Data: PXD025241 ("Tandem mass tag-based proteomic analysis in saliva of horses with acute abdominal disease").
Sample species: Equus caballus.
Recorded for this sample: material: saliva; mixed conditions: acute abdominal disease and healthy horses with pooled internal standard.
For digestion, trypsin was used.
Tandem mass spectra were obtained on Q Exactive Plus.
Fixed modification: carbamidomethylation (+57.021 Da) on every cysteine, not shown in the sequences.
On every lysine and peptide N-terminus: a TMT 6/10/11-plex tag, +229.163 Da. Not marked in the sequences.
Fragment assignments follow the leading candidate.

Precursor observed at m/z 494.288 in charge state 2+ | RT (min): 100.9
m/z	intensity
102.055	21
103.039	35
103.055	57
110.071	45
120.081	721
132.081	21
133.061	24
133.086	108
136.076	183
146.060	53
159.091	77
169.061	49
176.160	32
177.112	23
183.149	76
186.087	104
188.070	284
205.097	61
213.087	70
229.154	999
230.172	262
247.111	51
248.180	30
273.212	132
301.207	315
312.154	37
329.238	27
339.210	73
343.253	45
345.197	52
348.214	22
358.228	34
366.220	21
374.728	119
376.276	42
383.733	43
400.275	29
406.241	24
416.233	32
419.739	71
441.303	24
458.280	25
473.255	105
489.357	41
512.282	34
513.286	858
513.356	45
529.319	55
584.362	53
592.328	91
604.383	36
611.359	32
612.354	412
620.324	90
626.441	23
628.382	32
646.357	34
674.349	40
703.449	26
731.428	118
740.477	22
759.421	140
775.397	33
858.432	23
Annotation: y2 (229.154), b3 (513.286), imm(F) (120.081), b4 (612.354), b1 (301.207), whole tag (230.172), b5 (759.421), a1 (273.212), a5 (731.428), internal PD (213.087), a4 (584.362), internal PDV (312.154)
Ranked matches:
1) APDVFPL (0.80)
Neutral mass: 986.561 Da